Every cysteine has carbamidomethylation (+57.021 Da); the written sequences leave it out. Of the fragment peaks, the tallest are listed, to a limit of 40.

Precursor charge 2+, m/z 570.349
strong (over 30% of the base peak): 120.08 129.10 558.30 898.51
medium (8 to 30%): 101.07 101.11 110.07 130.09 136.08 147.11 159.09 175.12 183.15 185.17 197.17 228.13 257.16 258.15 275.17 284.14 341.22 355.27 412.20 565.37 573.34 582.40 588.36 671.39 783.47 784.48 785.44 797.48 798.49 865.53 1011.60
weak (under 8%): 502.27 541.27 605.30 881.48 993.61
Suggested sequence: KLINLPWQK (99%)
PTMs: none; Formula: C55H90N14O12; Calculated monoisotopic mass: 1138.6863 Da; Share of listed intensity explained: 68%; Cleavages seen: 7 of 8; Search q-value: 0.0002; Protein match: Small ribosomal subunit protein uS4m (NAM9, P27929); Location: 400-408; Organism: Saccharomyces cerevisiae; Residues whose order the peaks leave open: P6-W7
Peak identities:
  147.11 y1
  275.17 y2
  558.30 y4
  671.39 y5
  785.44 y6
  898.51 y7
  1011.60 y8
  355.27 b3
  582.40 b5
  865.53 b7
  129.10 y1-H2O
  130.09 y1-NH3
  257.16 y2-H2O
  258.15 y2-NH3
  541.27 y4-NH3
  881.48 y7-NH3
  565.37 b5-NH3
  101.11 a1
  228.13 internal IN
  284.14 internal PW
  341.22 internal LIN
  412.20 internal PWQ
  101.07 imm. Q
  159.09 imm. W

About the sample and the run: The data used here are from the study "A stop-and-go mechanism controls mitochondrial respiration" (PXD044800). Organism: Saccharomyces cerevisiae. Conditions of this sample: material: mitochondria. The digestion used trypsin. Instrument | Orbitrap Exploris 480.